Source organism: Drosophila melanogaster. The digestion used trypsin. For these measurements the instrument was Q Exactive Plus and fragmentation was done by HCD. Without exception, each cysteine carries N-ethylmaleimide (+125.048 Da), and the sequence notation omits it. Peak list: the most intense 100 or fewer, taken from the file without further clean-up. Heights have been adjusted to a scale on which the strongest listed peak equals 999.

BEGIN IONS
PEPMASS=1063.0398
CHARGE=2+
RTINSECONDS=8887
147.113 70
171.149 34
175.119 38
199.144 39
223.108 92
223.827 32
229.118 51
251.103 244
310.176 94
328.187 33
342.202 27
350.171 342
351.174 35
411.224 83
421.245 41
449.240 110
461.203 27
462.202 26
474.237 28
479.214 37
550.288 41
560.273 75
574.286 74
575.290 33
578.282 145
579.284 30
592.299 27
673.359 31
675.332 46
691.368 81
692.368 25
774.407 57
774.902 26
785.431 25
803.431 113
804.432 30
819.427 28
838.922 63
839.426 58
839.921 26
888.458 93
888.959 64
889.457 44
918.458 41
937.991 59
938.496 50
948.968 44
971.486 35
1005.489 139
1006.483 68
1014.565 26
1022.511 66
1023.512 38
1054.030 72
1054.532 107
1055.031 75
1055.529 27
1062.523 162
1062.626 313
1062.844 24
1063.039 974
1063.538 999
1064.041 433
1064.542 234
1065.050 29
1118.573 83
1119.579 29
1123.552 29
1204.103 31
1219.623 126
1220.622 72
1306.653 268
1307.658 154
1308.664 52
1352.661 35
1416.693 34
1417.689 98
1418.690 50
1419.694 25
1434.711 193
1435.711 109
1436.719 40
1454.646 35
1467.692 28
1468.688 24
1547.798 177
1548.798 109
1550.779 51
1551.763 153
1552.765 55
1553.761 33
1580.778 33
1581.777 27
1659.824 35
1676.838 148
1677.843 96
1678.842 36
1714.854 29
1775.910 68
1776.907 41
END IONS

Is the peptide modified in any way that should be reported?
None to report.

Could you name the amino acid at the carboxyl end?
Lysine, K.

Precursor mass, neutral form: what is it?
The calculation (m/z − 1.00728) × 2 returns 2124.065 Da.

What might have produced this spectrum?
{"SYVVELQSTLSDKTYTYK": "99%"}

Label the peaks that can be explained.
{"147.113": "y1", "310.176": "y2", "411.224": "y3", "574.286": "y4", "675.332": "y5", "803.431": "y6", "918.458": "y7", "1005.489": "y8", "1118.573": "y9", "1219.623": "y10", "1306.653": "y11", "1434.711": "y12", "1547.798": "y13", "774.407": "y13++", "1676.838": "y14", "838.922": "y14++", "1775.910": "y15", "888.458": "y15++", "937.991": "y16++", "251.103": "b2", "350.171": "b3", "449.240": "b4", "578.282": "b5", "691.368": "b6", "819.427": "b7", "1714.854": "b15", "1416.693": "y12-H2O", "1417.689": "y12-NH3", "1659.824": "y14-NH3", "560.273": "b5-H2O", "673.359": "b6-H2O", "223.108": "a2", "421.245": "a4", "550.288": "a5", "1054.030": "parent-H2O++", "1054.532": "parent-NH3++", "1063.039": "parent++", "171.149": "internal VV-CO", "199.144": "internal VV", "229.118": "internal VE", "328.187": "internal VVE", "342.202": "internal VEL", "351.174": "b3 iso1", "575.290": "y4 iso1", "579.284": "b5 iso1", "692.368": "b6 iso1", "774.902": "y13++ iso1", "804.432": "y6 iso1", "839.426": "y14++ iso1", "839.921": "y14++ iso2", "888.959": "y15++ iso1", "889.457": "y15++ iso2", "938.496": "y16++ iso1", "1006.483": "y8 iso1", "1055.031": "parent-NH3++ iso1", "1055.529": "parent-NH3++ iso2", "1063.538": "parent++ iso1", "1064.041": "parent++ iso2", "1064.542": "parent++ iso3", "1119.579": "y9 iso1", "1220.622": "y10 iso1", "1307.658": "y11 iso1", "1308.664": "y11 iso2", "1418.690": "y12-NH3 iso1", "1419.694": "y12-NH3 iso2", "1435.711": "y12 iso1", "1436.719": "y12 iso2", "1548.798": "y13 iso1", "1677.843": "y14 iso1", "1678.842": "y14 iso2", "1776.907": "y15 iso1"}

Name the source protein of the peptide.
FI04003p (CG1371-RA, B9EQR0), residues 1072 to 1089 (shared; other genes: 2).